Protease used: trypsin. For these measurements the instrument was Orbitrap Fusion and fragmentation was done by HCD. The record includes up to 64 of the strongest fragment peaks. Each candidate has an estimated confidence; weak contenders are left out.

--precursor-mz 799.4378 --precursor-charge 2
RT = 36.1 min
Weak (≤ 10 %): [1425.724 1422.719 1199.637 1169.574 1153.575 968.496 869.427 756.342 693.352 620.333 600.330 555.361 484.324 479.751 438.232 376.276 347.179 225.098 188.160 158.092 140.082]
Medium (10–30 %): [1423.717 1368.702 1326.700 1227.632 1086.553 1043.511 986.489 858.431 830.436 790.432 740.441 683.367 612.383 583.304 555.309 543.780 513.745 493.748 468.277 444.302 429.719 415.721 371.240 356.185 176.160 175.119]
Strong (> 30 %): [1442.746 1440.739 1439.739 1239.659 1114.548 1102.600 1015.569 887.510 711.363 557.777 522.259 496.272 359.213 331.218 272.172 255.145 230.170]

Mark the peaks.
y1 +R = 175.119; y2 +P = 272.172; y3 +V = 371.240; y4 +L = 484.324; y5 +A = 555.361; y6 +G = 612.383; y7 +Q = 740.441; y8 +F = 887.510; y9 +Q = 1015.569; y10 +S = 1102.600; y11 +H = 1239.659; y11^2 = 620.333; b1 +[TMT6plex]-E = 359.213; b2 +H = 496.272; b3 +S = 583.304; b4 +Q = 711.363; b5 +F = 858.431; b6 +Q = 986.489; b6^2 = 493.748; b7 +G = 1043.511; b7^2 = 522.259; b8 +A = 1114.548; b8^2 = 557.777; b9 +L = 1227.632; b10 +V = 1326.700; y1-17 = 158.092; y2-17 = 255.145; b4-18 = 693.352; b7-17^2 = 513.745; a1 = 331.218; a2 = 468.277; a3 = 555.309; a4 = 683.367; a5 = 830.436; a8 = 1086.553; a9 = 1199.637; precursor-18^2 = 790.432; internal-HS = 225.098; cleaved tag = 230.170

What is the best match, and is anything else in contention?
[TMT6plex]-EHSQFQGALVPR
Estimated probability: 99%

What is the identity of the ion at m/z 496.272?
m/z 496.272 is assigned as b2, that is, the first 2 residues (EH), charge 1+.

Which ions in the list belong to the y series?
y1, y2, y3, y4, y5, y6, y7, y8, y9, y10 and y11.